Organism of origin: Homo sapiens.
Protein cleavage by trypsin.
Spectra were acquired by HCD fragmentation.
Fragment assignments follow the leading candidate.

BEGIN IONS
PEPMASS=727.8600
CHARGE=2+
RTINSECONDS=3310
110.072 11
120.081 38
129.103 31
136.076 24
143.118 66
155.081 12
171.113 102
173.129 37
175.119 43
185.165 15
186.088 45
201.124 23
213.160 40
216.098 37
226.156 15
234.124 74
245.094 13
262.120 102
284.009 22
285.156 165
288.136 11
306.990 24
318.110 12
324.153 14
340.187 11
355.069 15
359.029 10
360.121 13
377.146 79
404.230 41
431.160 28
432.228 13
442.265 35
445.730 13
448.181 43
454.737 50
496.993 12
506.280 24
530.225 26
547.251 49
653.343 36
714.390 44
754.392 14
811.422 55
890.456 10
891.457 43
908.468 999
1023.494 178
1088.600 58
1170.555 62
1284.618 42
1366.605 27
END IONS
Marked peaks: y1 = 175.119 | y4 = 506.280 | y5 = 653.343 | y6 = 754.392 | y7 = 811.422 | y8 = 908.468 | y8 2+ = 454.737 | y9 = 1023.494 | y10 = 1170.555 | y11 = 1284.618 | b2 = 171.113 | b3 = 285.156 | b4 = 432.228 | b5 = 547.251 | y8-H2O = 890.456 | y8-H2O 2+ = 445.730 | b5-NH3 = 530.225 | a2 = 143.118 | a4 = 404.230 | internal PG = 155.081 | internal SL-CO = 173.129 | internal AN = 186.088 | internal SL = 201.124 | internal NF-CO = 234.124 | internal NF = 262.120 | internal NFD = 377.146 | internal ANFD = 448.181 | immonium F = 120.081
Possible sequences:
  VANFDPGTFSLMR (firm, 99%)
PTMs: none | Theoretical neutral mass: 1453.7024 Da | Precursor mass error: +2.1 ppm | Matched intensity: 81% | Protein: Protein Wiz (WIZ, O95785) | Location: 758-770 | Organism: Homo sapiens | Precursor neutral mass: 1453.705 Da | Stretches of unproven order: V1-A2, S10-M12